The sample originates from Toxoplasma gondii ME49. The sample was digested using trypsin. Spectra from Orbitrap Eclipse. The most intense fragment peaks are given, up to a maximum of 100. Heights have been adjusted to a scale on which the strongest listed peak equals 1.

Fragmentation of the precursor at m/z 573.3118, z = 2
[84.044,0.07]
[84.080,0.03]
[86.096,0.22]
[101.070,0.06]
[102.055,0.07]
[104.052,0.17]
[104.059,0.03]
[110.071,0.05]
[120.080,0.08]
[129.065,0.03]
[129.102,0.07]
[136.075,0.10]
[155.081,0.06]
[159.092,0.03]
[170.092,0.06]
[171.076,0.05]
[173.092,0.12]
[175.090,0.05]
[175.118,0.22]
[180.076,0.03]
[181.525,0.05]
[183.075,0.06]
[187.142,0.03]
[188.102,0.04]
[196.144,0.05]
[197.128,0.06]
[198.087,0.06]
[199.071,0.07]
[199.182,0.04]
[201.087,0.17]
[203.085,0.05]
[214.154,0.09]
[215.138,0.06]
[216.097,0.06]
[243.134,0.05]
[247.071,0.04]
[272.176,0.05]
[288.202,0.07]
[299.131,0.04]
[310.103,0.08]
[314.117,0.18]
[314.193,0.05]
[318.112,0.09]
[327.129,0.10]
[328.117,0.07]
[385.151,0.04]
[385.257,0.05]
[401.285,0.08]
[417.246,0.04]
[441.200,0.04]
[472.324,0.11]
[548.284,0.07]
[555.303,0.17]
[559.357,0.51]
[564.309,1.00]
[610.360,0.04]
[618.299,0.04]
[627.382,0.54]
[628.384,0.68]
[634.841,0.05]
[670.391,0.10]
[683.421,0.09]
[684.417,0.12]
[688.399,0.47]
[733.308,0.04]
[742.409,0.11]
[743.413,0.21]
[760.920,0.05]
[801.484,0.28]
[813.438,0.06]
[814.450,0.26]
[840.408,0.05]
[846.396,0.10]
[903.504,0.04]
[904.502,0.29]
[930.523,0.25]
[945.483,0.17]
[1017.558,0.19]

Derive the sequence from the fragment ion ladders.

From precursor m/z 573.3118 and charge 2+, the neutral mass comes to 1144.609 Da.

Take water plus a proton (19.018) as the start and read the y series from the C-terminus:
y1 175.118: +156.100 = R
y2 288.202: +113.084 = L/I
y3 401.285: +113.083 = L/I
y4 472.324: +71.039 = A
y5 559.357: +87.033 = S
y6 688.399: +129.042 = E
y7 801.484: +113.085 = L/I
y8 930.523: +129.039 = E
y9 1017.558: +87.035 = S
MH+ exceeds the last y ion by 128.06, corresponding to Q

The matched sequence, QSELESALLR, has a theoretical mass of 1144.609 Da. The ladders do not distinguish L from I.

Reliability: 0.99
Fragment matches: y1 +R at 175.118, y2 +L at 288.202, y3 +L at 401.285, y4 +A at 472.324, y5 +S at 559.357, y6 +E at 688.399, y7 +L at 801.484, y8 +E at 930.523, y9 +S at 1017.558, b2 +QS at 216.097, y6-18 at 670.391, b2-18 at 198.087, b2-17 at 199.071, b3-18 at 327.129, b3-17 at 328.117, b4-17 at 441.200, b8-18 at 840.408, a1 at 101.070, a2 at 188.102, parent-18(2+) at 564.309, internal EL-28 at 215.138, internal EL at 243.134, immonium E-18 at 84.044, immonium L/I at 86.096, immonium E at 102.055